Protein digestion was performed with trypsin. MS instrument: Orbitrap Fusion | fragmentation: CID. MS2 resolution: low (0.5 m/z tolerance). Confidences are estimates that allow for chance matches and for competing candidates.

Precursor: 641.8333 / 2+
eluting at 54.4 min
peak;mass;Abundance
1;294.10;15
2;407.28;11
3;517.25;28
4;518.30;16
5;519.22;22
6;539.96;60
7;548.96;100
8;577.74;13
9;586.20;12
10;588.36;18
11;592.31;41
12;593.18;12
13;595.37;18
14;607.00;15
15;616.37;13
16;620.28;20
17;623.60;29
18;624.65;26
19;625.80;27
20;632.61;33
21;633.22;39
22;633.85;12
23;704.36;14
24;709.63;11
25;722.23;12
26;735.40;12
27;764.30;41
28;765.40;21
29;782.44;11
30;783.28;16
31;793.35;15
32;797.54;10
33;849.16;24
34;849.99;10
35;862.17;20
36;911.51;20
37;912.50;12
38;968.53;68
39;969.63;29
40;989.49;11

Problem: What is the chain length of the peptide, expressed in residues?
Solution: Its length is 12 residues.

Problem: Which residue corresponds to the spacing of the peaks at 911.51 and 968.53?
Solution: The two peaks differ by 57.02; this matches glycine (G), residue mass 57.02.

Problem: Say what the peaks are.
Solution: {"y2": 294.10, "y3": 407.28, "b5": 519.22, "y10-H2O++": 539.96, "y10++": 548.96, "y5": 592.31, "y5 iso1": 593.18, "b6-H2O": 616.37, "precursor-H2O++": 633.22, "y7": 764.30, "y7 iso1": 765.40, "y8": 911.51, "y8 iso1": 912.50, "y9": 968.53, "y9 iso1": 969.63, "b10": 989.49}

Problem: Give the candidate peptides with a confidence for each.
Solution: VSQGFDGNALFK
Match confidence: very strong
Other possibilities: none

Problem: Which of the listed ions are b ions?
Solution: b5 and b10.